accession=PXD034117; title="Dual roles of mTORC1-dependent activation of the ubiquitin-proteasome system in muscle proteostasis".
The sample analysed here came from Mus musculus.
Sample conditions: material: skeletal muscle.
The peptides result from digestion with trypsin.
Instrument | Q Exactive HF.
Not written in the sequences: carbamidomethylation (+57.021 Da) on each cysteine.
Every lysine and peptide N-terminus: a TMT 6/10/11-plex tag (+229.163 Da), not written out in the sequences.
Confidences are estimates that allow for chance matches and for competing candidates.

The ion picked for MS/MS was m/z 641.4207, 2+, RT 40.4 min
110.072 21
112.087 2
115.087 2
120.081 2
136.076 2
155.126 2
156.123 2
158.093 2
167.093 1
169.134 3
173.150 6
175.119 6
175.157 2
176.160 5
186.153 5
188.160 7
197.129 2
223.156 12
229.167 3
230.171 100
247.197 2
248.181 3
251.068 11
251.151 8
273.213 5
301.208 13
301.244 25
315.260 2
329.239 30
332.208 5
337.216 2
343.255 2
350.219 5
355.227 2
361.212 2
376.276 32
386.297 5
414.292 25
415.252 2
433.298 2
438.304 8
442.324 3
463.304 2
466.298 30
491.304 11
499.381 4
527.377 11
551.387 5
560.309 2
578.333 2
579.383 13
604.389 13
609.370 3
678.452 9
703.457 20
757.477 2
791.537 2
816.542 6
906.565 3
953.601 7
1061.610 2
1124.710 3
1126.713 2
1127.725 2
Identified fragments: 376.276 [y_1 +K], 491.304 [y_2 +D], 604.389 [y_3 +I], 703.457 [y_4 +V], 816.542 [y_5 +I], 953.601 [y_6 +H], 329.239 [b_1 +V], 466.298 [b_2 +H], 579.383 [b_3 +I], 678.452 [b_4 +V], 791.537 [b_5 +I], 906.565 [b_6 +D], 301.244 [a_1], 438.304 [a_2], 551.387 [a_3], 223.156 [int(HI-CO)], 251.151 [int(HI)], 350.219 [int(HIV)], 463.304 [int(HIVI)], 110.072 [imm(H)], 230.171 [intact tag]
Proposed peptide: VHIVIDK
Confidence: very high, 99%
Modified residues: only the fixed ones | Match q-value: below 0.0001 | Protein: Titin (Ttn, A2ASS6) | Order not shown by the fragments: none